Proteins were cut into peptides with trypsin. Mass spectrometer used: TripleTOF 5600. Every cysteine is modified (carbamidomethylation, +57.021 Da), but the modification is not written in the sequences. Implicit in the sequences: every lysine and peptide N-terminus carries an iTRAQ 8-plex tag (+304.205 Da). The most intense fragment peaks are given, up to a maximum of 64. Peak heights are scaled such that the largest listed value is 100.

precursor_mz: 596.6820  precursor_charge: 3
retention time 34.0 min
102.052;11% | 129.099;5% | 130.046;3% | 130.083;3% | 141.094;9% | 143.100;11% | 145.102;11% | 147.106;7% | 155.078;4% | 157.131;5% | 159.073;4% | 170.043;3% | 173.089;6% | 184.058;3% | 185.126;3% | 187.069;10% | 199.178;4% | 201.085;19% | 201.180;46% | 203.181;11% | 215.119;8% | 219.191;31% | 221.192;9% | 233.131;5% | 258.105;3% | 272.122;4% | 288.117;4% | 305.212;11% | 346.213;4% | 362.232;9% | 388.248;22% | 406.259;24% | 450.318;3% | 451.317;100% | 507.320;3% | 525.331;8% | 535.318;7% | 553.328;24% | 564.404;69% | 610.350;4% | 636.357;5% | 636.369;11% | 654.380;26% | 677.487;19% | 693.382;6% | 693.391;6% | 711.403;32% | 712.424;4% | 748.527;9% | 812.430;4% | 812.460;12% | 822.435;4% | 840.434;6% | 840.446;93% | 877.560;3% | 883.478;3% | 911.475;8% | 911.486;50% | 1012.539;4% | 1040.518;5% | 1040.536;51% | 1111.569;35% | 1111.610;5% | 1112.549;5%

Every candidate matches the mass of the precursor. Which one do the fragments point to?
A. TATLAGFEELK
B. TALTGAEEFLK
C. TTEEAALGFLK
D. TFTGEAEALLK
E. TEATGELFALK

Option D. Matched ions (b and y): 3 for A, 3 for B, 4 for C, 13 for D and 3 for E.

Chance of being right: 0.99
Fragment assignments: internal EA (201.085), internal AEA (272.122), internal TGE (288.117), tag ion (305.212), b1 (406.259), y1 (451.317), a2 (525.331), b2-H2O (535.318), b2 (553.328), y2 (564.404), b3-H2O (636.369), b3 (654.380), y3 (677.487), b4-H2O (693.391), b4 (711.403), y4 (748.527), b5-H2O (822.435), b5 (840.446), y5 (877.560), a6 (883.478), b6 (911.475), b7 (1040.518), b8 (1111.569)